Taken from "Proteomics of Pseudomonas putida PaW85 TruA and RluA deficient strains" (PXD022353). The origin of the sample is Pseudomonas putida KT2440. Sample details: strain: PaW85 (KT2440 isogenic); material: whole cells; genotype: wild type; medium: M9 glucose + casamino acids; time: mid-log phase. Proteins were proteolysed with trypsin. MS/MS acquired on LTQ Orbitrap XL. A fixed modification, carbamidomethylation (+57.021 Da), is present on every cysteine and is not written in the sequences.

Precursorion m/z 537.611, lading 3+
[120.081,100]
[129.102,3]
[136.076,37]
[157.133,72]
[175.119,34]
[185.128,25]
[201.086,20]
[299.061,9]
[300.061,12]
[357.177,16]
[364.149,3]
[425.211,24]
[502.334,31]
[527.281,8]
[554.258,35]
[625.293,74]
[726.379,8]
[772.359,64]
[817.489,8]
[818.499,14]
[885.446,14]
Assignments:
immonium F	120.08
immonium Y	136.08
y1	175.12
int AE	201.09
b3	357.18
int AEY	364.15
y3	425.21
b5	527.28
y4	554.26
y5	625.29
b7	726.38
y6	772.36
y7	885.45
Proposed sequence: LDQVAAQLFAEYSR - near certain
Mods: none
Chemical formula: C72H111N19O23
Monoisotopic mass: 1609.8100 Da
Explained intensity: 72%
Species: Pseudomonas putida
Neutral mass: 1609.811 Da
Residues the ladder does not order: L1-Q3, V4-A5, A6-Q7, Y12-S13